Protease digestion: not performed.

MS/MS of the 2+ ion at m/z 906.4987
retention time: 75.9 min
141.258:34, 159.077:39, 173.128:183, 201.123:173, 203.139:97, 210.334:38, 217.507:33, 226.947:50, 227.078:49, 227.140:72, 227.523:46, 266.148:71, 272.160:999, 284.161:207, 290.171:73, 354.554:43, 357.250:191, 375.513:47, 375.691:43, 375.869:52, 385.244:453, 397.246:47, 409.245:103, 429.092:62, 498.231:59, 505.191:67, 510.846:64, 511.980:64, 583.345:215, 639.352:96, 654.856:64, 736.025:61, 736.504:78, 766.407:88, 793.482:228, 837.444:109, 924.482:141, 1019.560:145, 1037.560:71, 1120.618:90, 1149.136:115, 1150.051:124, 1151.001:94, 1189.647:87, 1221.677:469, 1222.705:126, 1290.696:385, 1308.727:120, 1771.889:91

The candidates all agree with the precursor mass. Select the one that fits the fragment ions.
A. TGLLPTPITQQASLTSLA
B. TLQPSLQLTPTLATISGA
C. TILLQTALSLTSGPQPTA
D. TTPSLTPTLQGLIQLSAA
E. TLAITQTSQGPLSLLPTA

A, peptide TGLLPTPITQQASLTSLA. The b and y ions that match come to 9 for A, 0 for B, 0 for C, 0 for D and 0 for E.

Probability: 0.99
Peak labels: 159.077 = b2, 173.128 = internal SL-CO, 201.123 = internal SL, 203.139 = y2, 272.160 = b3, 290.171 = y3, 357.250 = a4, 385.244 = b4, 409.245 = internal LPTP, 583.345 = b6, 793.482 = b8, 1221.677 = b12, 1290.696 = b13-H2O, 1308.727 = b13